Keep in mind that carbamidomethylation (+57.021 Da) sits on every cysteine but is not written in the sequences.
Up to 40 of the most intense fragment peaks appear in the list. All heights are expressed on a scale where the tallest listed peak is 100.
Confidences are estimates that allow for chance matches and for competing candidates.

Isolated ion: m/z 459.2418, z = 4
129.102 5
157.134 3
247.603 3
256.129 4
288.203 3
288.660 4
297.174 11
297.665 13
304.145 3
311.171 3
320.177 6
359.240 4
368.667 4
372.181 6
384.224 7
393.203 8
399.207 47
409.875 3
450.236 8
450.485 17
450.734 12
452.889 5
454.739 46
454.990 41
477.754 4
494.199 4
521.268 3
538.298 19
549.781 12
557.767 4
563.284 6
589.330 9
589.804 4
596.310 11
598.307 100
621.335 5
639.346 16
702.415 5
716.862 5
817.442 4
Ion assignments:
- 288.203: y2
- 359.240: y3
- 589.330: y5
- 702.415: y6
- 817.442: y7
- 477.754: y8 2+
- 521.268: y9 2+
- 549.781: y10 2+
- 598.307: y11 2+
- 399.207: y11 3+
- 384.224: b4
- 538.298: b6
- 639.346: b7
- 320.177: b7 2+
- 716.862: y14-H2O 2+
- 621.335: b7-H2O
- 311.171: b7-H2O 2+
- 557.767: b12-H2O 2+
- 454.739: parent-H2O 4+
- 454.990: parent-NH3 4+
- 256.129: internal PGT
- 494.199: internal PGSHD
Peptide candidates:
#1 KPGTPGTPGSHDLETALR	confident
Formula: C78H128N24O27
Calculated monoisotopic mass: 1832.9381 Da
Bond coverage: 11 of 17
Precursor neutral mass: 1832.938 Da

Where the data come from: Sample conditions: run type: standard. For these spectra the fragmentation method was HCD. Material: synthetic peptides.